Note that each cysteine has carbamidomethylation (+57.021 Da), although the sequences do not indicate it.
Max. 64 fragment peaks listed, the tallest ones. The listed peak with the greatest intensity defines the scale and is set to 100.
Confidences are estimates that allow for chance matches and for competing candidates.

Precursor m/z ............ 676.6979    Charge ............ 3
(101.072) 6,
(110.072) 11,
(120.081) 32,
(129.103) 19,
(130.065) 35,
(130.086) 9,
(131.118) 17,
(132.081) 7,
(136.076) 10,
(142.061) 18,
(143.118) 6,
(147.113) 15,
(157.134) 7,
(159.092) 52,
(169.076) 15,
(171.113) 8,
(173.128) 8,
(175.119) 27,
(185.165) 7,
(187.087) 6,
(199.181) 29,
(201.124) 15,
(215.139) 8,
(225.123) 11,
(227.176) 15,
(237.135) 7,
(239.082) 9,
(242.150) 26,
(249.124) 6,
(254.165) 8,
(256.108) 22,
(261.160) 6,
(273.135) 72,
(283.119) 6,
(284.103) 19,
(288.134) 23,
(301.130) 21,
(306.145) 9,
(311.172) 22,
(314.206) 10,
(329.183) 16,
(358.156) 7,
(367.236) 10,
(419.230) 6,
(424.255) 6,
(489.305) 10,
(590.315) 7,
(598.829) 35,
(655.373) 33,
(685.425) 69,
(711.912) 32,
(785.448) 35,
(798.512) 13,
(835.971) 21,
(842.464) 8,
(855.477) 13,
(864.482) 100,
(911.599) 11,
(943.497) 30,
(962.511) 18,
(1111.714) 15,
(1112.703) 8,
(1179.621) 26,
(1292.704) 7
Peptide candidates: {"NWGTFLLPRPISTNQQR": 0.99}
PTMs: none | Cleavages seen: 8 of 16 | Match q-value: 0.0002 | Protein match: Small ribosomal subunit protein bS6m (mrp17, Q7SB95) | Residues whose order the peaks leave open: N1-W2, P8-R9, P10-Q16
Peaks accounted for:
(101.072) 6 (imm Q),
(110.072) 11 (none),
(120.081) 32 (imm F),
(129.103) 19 (none),
(130.065) 35 (none),
(130.086) 9 (none),
(131.118) 17 (none),
(132.081) 7 (none),
(136.076) 10 (none),
(142.061) 18 (none),
(143.118) 6 (none),
(147.113) 15 (none),
(157.134) 7 (none),
(159.092) 52 (imm W),
(169.076) 15 (none),
(171.113) 8 (none),
(173.128) 8 (int(IS-28)),
(175.119) 27 (y1),
(185.165) 7 (none),
(187.087) 6 (none),
(199.181) 29 (int(LL-28)),
(201.124) 15 (int(IS)),
(215.139) 8 (none),
(225.123) 11 (none),
(227.176) 15 (int(LL)),
(237.135) 7 (none),
(239.082) 9 (none),
(242.150) 26 (none),
(249.124) 6 (int(TF)),
(254.165) 8 (none),
(256.108) 22 (none),
(261.160) 6 (int(FL)),
(273.135) 72 (a2),
(283.119) 6 (b2-18),
(284.103) 19 (b2-17),
(288.134) 23 (int(GTF-18)),
(301.130) 21 (b2),
(306.145) 9 (int(GTF)),
(311.172) 22 (none),
(314.206) 10 (none),
(329.183) 16 (none),
(358.156) 7 (none),
(367.236) 10 (none),
(419.230) 6 (int(GTFL)),
(424.255) 6 (none),
(489.305) 10 (none),
(590.315) 7 (y10-17^2),
(598.829) 35 (y10^2),
(655.373) 33 (y11^2),
(685.425) 69 (none),
(711.912) 32 (y12^2),
(785.448) 35 (y13^2),
(798.512) 13 (none),
(835.971) 21 (y14^2),
(842.464) 8 (none),
(855.477) 13 (y15-18^2),
(864.482) 100 (y15^2),
(911.599) 11 (none),
(943.497) 30 (y8),
(962.511) 18 (none),
(1111.714) 15 (none),
(1112.703) 8 (none),
(1179.621) 26 (y10-17),
(1292.704) 7 (y11-17)

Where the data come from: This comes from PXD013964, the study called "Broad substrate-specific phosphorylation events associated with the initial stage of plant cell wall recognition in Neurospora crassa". The sample material stems from Neurospora crassa. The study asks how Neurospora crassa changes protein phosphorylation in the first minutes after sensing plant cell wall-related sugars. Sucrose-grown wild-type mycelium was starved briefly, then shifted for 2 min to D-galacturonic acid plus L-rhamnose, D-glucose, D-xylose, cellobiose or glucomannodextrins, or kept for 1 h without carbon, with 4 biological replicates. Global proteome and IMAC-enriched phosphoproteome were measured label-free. Experimental condition: strain: FGSC 2489; genotype: wild type; medium: Vogel's salts, pre-grown on 2% sucrose; treatment: D-galacturonic acid + L-rhamnose; dose: 1 mM each; time: 2 minute. The enzyme used for digestion was trypsin. MS instrument: Q Exactive.